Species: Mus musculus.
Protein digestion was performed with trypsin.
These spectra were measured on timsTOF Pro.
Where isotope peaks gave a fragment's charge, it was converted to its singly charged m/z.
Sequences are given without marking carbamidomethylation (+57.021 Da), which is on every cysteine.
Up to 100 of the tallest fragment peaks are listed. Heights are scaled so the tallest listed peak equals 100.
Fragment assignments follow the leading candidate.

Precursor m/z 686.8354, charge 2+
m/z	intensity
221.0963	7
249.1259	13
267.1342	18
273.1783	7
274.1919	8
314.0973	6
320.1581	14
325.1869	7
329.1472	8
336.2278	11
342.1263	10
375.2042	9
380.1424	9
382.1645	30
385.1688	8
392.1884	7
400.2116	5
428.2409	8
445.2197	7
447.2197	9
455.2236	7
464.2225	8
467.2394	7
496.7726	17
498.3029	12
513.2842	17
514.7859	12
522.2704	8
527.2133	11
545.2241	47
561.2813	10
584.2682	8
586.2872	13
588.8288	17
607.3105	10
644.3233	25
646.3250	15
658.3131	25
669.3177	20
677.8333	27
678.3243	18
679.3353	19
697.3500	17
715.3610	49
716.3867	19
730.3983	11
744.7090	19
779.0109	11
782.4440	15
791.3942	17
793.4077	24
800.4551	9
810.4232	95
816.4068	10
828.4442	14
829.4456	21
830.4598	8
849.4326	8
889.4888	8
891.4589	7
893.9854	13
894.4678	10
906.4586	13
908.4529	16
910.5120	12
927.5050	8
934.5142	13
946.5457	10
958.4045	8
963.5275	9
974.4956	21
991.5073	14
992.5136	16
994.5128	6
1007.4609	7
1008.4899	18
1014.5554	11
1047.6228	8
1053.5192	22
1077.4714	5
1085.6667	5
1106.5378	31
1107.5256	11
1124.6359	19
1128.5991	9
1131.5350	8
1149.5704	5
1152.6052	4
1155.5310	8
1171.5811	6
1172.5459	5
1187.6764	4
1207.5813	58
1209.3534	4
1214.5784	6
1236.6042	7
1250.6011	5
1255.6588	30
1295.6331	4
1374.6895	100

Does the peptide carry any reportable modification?
Yes. On the peptide: hydroxyisobutyrylation on K5.

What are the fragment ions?
y_2-H2O+ (249.1259), y_2+ (267.1342), internal YDT (380.1424), y_3+ (382.1645), y_4-H2O+ (527.2133), y_4+ (545.2241), b_5+ (644.3233), y_5+ (658.3131), precursor-H2O++ (677.8333), precursor-NH3++ (678.3243), b_6-H2O+ (697.3500), b_6+ (715.3610), a_7+ (800.4551), b_7+ (828.4442), b_8+ (991.5073), b_8+ iso1 (992.5136), b_9+ (1106.5378), y_9-NH3+ (1155.5310), y_9+ (1172.5459), b_10+ (1207.5813)

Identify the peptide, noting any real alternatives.
SIDNK[hydroxyisobutyryl]ALYDTF
Reliability: 90%

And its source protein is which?
Polyadenylate-binding protein 1 (Pabpc1, P29341), residues 109 to 119; number of other genes with the same peptide: 2.

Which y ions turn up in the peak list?
y2, y3, y4, y5 and y9.

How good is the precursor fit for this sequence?
m/z (calc) = 686.8352; error = +0.3 ppm.